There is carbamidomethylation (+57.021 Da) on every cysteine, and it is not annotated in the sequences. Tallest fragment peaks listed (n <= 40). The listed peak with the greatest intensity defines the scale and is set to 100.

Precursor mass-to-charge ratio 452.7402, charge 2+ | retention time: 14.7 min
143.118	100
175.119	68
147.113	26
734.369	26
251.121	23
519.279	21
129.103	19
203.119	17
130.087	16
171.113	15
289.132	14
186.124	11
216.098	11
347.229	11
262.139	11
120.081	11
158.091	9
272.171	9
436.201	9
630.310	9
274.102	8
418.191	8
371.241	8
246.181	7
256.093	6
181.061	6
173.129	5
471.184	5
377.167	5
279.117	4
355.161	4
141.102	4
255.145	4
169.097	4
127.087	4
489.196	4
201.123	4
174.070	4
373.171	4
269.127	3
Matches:
- GISQGDTVK (confident)
Modified residues: none | Molecular formula: C37H65N11O15 | Backbone bonds with an ion: 5 of 8 | Protein: Formate dehydrogenase-O, major subunit (fdoG, B4F0S4) | Location: 930-938 | Observed mass: 903.466 Da | Order not fixed by the main ion series: G1-I2, S3-Q4, G5-D6
Annotated peaks: 129.10: y1-H2O, 130.09: y1-NH3, 143.12: a2, 147.11: y1, 171.11: b2, 173.13: int(IS-CO), 201.12: int(IS), 216.10: int(SQ), 246.18: y2, 256.09: int(GDT-H2O), 274.10: int(GDT), 347.23: y3, 373.17: int(GDTV), 519.28: y5, 630.31: y6-NH3, 734.37: y7

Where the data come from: Species in the dataset: Candida albicans and Proteus mirabilis HI4320. Conditions of this sample: strain: HI4320; medium: KBM cell culture medium; treatment: none (unconditioned medium); time: 5 h. Enzyme: trypsin. The peptides were measured on Q Exactive HF.